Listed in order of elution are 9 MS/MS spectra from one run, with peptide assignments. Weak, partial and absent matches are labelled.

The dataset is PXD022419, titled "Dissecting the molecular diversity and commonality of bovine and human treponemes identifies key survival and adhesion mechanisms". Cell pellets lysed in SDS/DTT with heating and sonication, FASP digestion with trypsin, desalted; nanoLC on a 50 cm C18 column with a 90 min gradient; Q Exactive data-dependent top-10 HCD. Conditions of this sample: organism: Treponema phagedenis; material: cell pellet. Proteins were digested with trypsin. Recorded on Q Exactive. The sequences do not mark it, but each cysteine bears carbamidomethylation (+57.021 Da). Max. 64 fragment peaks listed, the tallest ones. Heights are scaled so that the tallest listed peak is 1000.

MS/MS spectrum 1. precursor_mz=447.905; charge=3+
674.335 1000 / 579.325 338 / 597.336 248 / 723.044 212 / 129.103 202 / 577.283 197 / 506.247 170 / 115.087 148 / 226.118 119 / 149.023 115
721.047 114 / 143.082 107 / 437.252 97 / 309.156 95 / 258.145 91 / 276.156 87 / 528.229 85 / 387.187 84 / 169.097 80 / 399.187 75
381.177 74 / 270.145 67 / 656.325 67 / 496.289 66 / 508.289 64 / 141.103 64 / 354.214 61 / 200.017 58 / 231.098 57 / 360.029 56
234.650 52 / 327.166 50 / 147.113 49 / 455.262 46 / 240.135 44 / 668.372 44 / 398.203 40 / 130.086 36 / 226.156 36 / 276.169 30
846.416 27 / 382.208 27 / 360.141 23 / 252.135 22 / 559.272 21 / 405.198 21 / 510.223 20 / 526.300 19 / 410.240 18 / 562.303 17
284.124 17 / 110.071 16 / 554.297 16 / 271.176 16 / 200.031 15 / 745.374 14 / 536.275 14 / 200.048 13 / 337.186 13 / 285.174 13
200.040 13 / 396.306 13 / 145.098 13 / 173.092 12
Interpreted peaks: y1 at 147.113, y2 at 276.156, y3 at 405.198, y4 at 506.247, y5 at 577.283, y6 at 674.335, y7 at 745.374, y8 at 846.416, y10^2 at 536.275, b2 at 143.082, b3 at 271.176, b5 at 496.289, b6 at 597.336, b7 at 668.372, y1-H2O at 129.103, y1-NH3 at 130.086, y2-H2O at 258.145, y3-H2O at 387.187, y5-H2O at 559.272, y6-H2O at 656.325, b5-NH3^2 at 240.135, b6-H2O at 579.325, a2 at 115.087, int. AP-CO at 141.103, int. TA-CO at 145.098, int. AP at 169.097, int. TA at 173.092, int. PQ at 226.118, int. KP at 226.156, int. TE at 231.098, int. TAP-H2O at 252.135, int. TAP at 270.145, int. PQT-H2O at 309.156, int. PQT at 327.166, int. KPQ at 354.214, int. TEE at 360.141, int. PQTA at 398.203, int. PATE at 399.187, int. KPQT at 455.262, int. PATEE at 528.229
Shortlist:
  AAKPQTAPATEEK (99%)
Chemical formula: C57H96N16O21; Protein: Protein RecA (recA, A0A0B7H0C5); Measured neutral mass: 1340.693 Da

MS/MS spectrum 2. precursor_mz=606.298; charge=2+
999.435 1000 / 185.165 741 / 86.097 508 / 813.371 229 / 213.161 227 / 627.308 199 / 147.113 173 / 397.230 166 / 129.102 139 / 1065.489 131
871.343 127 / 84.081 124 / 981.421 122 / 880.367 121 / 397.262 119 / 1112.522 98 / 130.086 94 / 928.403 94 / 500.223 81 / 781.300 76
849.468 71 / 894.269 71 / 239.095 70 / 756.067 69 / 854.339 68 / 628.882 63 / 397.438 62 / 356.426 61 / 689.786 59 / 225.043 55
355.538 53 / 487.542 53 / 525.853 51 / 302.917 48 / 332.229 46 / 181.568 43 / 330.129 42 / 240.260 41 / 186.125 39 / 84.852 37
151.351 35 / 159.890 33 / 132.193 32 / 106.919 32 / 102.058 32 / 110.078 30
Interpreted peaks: y1 at 147.113, y3 at 332.229, y6 at 627.308, y8 at 813.371, y9 at 928.403, y10 at 999.435, y10^2 at 500.223, y11 at 1112.522, b2 at 213.161, b9 at 880.367, b11 at 1065.489, y1-H2O at 129.102, y1-NH3 at 130.086, y10-H2O at 981.421, a2 at 185.165, int. GK at 186.125, Imm-K-NH3 at 84.081, Imm-L/I at 86.097
Shortlist:
  VIADADSADGKK plus a sodium ion in place of a proton (+21.982 Da), site not determined (90%)
Protein: Thioredoxin family protein (FUT82_06380, A0A0B7GQA7); Measured neutral mass: 1210.581 Da

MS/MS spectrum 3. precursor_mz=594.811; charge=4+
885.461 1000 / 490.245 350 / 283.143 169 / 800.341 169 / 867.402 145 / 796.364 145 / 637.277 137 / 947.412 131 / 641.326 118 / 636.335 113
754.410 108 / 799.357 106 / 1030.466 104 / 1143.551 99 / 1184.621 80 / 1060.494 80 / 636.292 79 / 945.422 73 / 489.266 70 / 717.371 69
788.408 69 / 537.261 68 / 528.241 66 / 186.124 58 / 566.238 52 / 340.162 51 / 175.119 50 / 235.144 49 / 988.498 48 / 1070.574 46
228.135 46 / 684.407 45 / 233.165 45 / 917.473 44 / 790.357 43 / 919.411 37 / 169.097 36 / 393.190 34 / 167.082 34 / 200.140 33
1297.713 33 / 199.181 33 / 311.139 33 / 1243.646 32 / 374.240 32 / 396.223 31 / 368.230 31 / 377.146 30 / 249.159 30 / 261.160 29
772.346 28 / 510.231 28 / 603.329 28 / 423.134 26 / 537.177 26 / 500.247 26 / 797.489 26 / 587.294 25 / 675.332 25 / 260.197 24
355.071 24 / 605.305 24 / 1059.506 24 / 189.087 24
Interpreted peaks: y1 at 175.119, y3 at 393.190, y4 at 490.245, y5 at 603.329, y6 at 717.371, y7 at 788.408, y8 at 885.461, y10 at 1070.574, y11 at 1184.621, y12 at 1297.713, b5-NH3 at 566.238, b6-H2O at 636.292, b6-NH3 at 637.277, b7-H2O at 799.357, b7-NH3 at 800.341, b8-NH3 at 947.412, b9-H2O at 1059.506, b9-NH3 at 1060.494, b10-NH3^2 at 587.294, int. PA at 169.097, int. GK at 186.124, int. IN-CO at 200.140, int. IN at 228.135, int. FL-CO at 233.165, int. FL at 261.160, int. PAN at 283.143, int. YF at 311.139, int. PANI at 396.223
Shortlist:
  QMVSHAYFLINGKPANIPSMR picked at isotope +2 (65%)
  QMVSHAYFLLNGKPANIPSMR picked at isotope +2 (35%)
Measured neutral mass: 2375.215 Da (M+2 peak)

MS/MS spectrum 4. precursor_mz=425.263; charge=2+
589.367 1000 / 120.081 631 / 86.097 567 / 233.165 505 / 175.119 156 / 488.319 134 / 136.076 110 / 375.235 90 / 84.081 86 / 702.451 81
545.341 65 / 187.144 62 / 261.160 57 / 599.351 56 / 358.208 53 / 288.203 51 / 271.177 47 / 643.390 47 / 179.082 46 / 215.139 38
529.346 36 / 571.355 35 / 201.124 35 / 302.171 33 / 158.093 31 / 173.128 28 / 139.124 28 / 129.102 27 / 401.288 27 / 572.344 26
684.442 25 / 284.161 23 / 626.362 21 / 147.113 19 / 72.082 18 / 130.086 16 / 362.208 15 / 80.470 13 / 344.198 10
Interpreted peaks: y1 at 175.119, y2 at 288.203, y3 at 375.235, y4 at 488.319, y5 at 589.367, y6 at 702.451, b2 at 261.160, b3 at 362.208, y1-NH3 at 158.093, y2-NH3 at 271.177, y3-NH3 at 358.208, y5-H2O at 571.355, y5-NH3 at 572.344, y6-H2O at 684.442, b3-H2O at 344.198, a2 at 233.165, int. LS-CO at 173.128, int. IT-CO at 187.144, int. LS at 201.124, int. IT at 215.139, int. TLS-H2O at 284.161, int. TLS at 302.171, Imm-L/I at 86.097, Imm-F at 120.081
Shortlist:
  FITLSLR (99%)
Chemical formula: C40H68N10O10; Measured neutral mass: 848.511 Da

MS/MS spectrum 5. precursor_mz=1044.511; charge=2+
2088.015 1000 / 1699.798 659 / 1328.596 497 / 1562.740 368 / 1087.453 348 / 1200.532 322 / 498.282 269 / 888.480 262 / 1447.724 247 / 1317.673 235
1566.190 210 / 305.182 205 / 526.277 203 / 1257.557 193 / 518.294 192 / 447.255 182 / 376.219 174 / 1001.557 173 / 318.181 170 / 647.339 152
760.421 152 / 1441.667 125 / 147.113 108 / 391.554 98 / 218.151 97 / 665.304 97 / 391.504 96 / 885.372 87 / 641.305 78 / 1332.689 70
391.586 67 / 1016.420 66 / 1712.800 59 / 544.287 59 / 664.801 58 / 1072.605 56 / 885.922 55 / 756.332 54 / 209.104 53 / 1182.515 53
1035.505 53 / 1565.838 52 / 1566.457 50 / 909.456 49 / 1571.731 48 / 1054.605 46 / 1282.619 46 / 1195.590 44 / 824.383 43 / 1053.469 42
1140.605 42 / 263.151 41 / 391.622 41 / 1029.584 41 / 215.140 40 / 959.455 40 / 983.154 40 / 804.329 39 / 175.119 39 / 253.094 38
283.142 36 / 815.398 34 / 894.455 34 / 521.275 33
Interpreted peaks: y1 at 147.113, y2 at 218.151, y3 at 305.182, y4 at 376.219, y5 at 447.255, y6 at 518.294, y7 at 647.339, y8 at 760.421, y10 at 888.480, y11 at 1001.557, y12 at 1072.605, y14 at 1332.689, y15 at 1447.724, y16 at 1562.740, y17 at 1699.798, y18^2 at 885.922, y19^2 at 959.455, b3 at 318.181, b5 at 526.277, b6 at 641.305, b7 at 756.332, b8 at 885.372, b9 at 1016.420, b10 at 1087.453, b11 at 1200.532, b12 at 1257.557, b13 at 1328.596, b13^2 at 664.801, b14 at 1441.667, b17 at 1712.800, a5 at 498.282, precursor-H2O^2 at 1035.505, precursor at 2088.015, int. AH at 209.104, int. HN(+0.98) at 253.094
Shortlist:
  GIFAHN(+0.98)DEMALGAIEAAASAK (99%)
Chemical formula: C90H142N24O31S; Measured neutral mass: 2087.007 Da

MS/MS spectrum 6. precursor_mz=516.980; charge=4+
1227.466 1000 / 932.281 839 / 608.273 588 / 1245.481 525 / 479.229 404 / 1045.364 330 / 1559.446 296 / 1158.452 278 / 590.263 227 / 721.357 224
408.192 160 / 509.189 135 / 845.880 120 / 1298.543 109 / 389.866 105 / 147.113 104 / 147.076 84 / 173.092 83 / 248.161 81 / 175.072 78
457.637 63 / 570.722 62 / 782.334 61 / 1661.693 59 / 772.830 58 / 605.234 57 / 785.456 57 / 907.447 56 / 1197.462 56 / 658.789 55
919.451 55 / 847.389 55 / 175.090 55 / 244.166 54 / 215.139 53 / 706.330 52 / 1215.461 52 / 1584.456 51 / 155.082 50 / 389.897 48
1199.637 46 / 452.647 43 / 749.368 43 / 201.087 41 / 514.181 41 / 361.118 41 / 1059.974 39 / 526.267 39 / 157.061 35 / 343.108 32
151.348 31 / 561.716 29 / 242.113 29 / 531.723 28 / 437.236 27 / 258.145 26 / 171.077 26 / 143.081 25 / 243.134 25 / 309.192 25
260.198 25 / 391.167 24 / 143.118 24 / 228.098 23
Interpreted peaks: y1 at 147.113, y2 at 248.161, y3 at 408.192, y4 at 479.229, y5 at 608.273, y6 at 721.357, y15^2 at 845.880, b2 at 175.072, b9 at 932.281, b10 at 1045.364, b11 at 1158.452, b12 at 1245.481, y3-NH3 at 391.167, y5-H2O at 590.263, y12-H2O^2 at 706.330, b2-H2O at 157.061, b3-H2O at 228.098, b12-H2O at 1227.466, a2 at 147.076, int. AE-CO at 173.092, int. AE at 201.087, int. EI-CO at 215.139, int. EI at 243.134, int. EAC-H2O at 343.108, int. EAC at 361.118
Shortlist:
  SSAESSSEEILSVIEACTK with a calcium ion in place of two protons (+37.947 Da); the site is not settled (90%)
Measured neutral mass: 2063.891 Da

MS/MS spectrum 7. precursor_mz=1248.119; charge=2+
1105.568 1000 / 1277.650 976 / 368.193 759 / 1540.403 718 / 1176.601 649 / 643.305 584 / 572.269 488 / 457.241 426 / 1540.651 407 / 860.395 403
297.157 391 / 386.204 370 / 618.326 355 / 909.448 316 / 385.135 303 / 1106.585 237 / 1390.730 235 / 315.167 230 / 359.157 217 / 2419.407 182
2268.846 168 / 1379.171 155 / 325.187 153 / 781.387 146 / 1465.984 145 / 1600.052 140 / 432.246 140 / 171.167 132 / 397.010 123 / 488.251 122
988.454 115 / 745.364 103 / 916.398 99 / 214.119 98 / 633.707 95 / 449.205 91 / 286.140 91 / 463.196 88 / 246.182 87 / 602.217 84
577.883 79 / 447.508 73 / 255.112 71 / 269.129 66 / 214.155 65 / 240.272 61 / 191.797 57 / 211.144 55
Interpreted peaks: y2 at 246.182, y4 at 432.246, y5 at 618.326, y6 at 781.387, y7 at 909.448, y9 at 1105.568, y10 at 1176.601, y11 at 1277.650, y12 at 1390.730, b2 at 214.119, b3 at 315.167, b4 at 386.204, b5 at 457.241, b6 at 572.269, b7 at 643.305, b3-H2O at 297.157, b4-H2O at 368.193, int. ADV at 286.140, int. PVQ at 325.187, int. TAAD at 359.157, int. YGNQ at 463.196, int. PVQY at 488.251, int. PVQYWA at 745.364
Shortlist:
  (+43.01)-GITAADAYGNQITAPVQYWADVK (90%)
Chemical formula: C112H167N29O36; Measured neutral mass: 2494.223 Da

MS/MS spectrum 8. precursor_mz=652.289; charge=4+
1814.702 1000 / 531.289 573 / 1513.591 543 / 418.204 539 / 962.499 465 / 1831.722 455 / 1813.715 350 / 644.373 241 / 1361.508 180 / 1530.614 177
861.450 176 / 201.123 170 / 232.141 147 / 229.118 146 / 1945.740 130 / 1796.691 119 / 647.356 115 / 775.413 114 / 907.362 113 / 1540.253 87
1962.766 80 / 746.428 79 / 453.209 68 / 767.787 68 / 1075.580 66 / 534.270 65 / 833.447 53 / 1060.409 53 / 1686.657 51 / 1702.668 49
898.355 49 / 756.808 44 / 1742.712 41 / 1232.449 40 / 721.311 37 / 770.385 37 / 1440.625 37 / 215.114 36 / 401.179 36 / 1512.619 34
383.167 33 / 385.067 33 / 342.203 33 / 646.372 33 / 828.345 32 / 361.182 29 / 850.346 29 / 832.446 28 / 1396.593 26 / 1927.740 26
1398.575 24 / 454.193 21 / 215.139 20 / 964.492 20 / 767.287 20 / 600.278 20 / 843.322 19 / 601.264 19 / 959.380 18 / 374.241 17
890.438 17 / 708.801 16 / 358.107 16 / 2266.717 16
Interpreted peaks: y2 at 232.141, y3 at 361.182, y4 at 418.204, y5 at 531.289, y6 at 644.373, y7 at 775.413, y8 at 890.438, y16^2 at 828.345, b16 at 1530.614, b18 at 1831.722, b19 at 1962.766, y2-NH3 at 215.114, y4-NH3 at 401.179, b5-H2O at 453.209, b5-NH3 at 454.193, b6-H2O at 600.278, b6-NH3 at 601.264, b8-H2O at 770.385, b16-H2O at 1512.619, b16-NH3 at 1513.591, b18-H2O at 1813.715, b18-NH3 at 1814.702, b19-NH3 at 1945.740
Shortlist:
  QGLGDFIGYSGPAGGDWDMLIGEGR with a calcium ion in place of two protons (+37.947 Da) (unlocalised) (40%)
  something unlisted (60%)
Measured neutral mass: 2605.127 Da

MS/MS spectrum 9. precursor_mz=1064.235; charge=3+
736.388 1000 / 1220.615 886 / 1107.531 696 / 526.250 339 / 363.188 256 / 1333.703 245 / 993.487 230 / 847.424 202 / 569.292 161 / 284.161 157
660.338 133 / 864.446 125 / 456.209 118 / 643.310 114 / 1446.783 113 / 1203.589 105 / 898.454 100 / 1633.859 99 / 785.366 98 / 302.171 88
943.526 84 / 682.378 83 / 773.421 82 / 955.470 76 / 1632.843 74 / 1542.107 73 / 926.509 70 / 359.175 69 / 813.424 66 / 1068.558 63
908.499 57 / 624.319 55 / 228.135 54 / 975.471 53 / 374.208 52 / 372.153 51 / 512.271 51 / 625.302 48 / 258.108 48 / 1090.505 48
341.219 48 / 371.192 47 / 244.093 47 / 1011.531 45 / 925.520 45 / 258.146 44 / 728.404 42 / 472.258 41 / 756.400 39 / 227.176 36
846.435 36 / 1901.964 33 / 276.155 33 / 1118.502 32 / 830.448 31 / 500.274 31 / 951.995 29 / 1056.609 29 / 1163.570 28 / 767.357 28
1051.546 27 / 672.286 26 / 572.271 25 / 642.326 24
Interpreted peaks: y2 at 276.155, y3 at 363.188, y4 at 526.250, y6 at 736.388, y7 at 864.446, y8 at 993.487, y9 at 1107.531, y10 at 1220.615, y11 at 1333.703, y12 at 1446.783, y14 at 1632.843, b3 at 302.171, b6 at 660.338, b7 at 773.421, b8 at 830.448, b9 at 943.526, b10 at 1056.609, y2-H2O at 258.146, y7-H2O at 846.435, y7-NH3 at 847.424, y8-H2O at 975.471, y9-NH3 at 1090.505, y10-NH3 at 1203.589, b3-H2O at 284.161, b5-NH3 at 512.271, b6-H2O at 642.326, b6-NH3 at 643.310, b7-NH3 at 756.400, b8-NH3 at 813.424, b9-H2O at 925.520, b9-NH3 at 926.509, int. IL at 227.176, int. LN at 228.135, int. NE at 244.093, int. EQ at 258.108, int. ILN at 341.219, int. LNM at 359.175, int. AGEL at 371.192, int. NEQ at 372.153, int. PIY at 374.208, int. ILNM at 472.258, y14 M+1 at 1633.859
Shortlist:
  STILNMIGLIDTP(+15.99)TAGELIINEQPIYSEK picked at isotope +1 (90%)
Chemical formula: C141H233N33O48S; Protein: ABC transporter, ATP-binding protein (TPHV1_170024, A0A0B7GS59); Measured neutral mass: 3189.683 Da (M+1 peak)